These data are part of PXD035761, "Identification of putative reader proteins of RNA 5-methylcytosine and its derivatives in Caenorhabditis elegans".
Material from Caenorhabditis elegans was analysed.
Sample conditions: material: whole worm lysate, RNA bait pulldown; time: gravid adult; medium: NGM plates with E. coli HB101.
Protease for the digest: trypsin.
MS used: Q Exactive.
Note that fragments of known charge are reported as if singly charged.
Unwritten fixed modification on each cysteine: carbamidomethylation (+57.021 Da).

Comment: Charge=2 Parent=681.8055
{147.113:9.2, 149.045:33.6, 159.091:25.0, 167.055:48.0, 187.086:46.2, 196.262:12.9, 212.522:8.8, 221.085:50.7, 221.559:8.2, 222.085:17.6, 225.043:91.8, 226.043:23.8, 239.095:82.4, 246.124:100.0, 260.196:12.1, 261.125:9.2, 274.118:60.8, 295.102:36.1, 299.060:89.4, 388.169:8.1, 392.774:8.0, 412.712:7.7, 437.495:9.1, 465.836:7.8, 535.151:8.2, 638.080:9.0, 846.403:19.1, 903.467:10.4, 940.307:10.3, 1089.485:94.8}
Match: SWNEYMEYLK, probability 0.99
Mods: none | Calculated mass: 1361.5962 Da | Precursor error: +0.2 ppm | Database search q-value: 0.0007 | From protein: Zygote defective protein 9 (zyg-9, G5EEM5)
What each peak is:
mz,ion
147.11,y1
159.09,immonium W
246.12,a2
260.20,y2
274.12,b2
846.40,y6
1089.49,y8